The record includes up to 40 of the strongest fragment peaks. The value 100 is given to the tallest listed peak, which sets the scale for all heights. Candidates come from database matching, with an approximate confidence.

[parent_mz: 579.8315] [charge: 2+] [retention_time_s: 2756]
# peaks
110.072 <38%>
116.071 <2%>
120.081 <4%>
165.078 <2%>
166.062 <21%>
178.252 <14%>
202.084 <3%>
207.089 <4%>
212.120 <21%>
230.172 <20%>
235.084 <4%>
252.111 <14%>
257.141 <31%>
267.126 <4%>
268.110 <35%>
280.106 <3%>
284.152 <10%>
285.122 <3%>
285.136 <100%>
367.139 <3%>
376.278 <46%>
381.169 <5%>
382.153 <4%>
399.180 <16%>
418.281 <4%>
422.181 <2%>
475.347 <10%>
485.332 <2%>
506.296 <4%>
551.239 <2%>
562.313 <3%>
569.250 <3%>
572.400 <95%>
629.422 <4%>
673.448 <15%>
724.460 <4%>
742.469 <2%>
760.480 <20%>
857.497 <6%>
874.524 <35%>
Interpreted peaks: 376.28 y1 +K[+229.1629] | 475.35 y2 +V | 572.40 y3 +P | 673.45 y4 +T | 760.48 y5 +S | 874.52 y6 +N | 506.30 y7(2+) +H | 285.14 b2 +FH | 399.18 b3 +N | 742.47 y5-H2O | 857.50 y6-NH3 | 267.13 b2-H2O | 381.17 b3-H2O | 382.15 b3-NH3 | 569.25 b5-H2O | 257.14 a2 | 202.08 NS internal | 252.11 HN internal | 110.07 imm H | 120.08 imm F | 230.17 intact tag
Peptide call: FHNSTPVK[+229.1629] (prob. 99%)
Modified residues: a TMT 6/10/11-plex tag on K8
Calculated monoisotopic mass: 1157.6396 Da
Mass error: +7.6 ppm
Matched intensity: 77%
Bonds covered: 7 of 7
Protein: Glycolate oxidase iron-sulfur subunit (Dhaf_4384, B8FVI7)
Protein positions: 296-303

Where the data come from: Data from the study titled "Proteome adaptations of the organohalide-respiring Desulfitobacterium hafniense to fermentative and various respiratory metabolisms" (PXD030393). The specimen is from Desulfitobacterium hafniense DCB-2. Experimental condition: strain: DCB-2; material: cells; extract: OFF-Gel peptide fraction; fraction: 10. The proteins had been digested by trypsin. MS/MS on Orbitrap Fusion Lumos, fragmentation by HCD.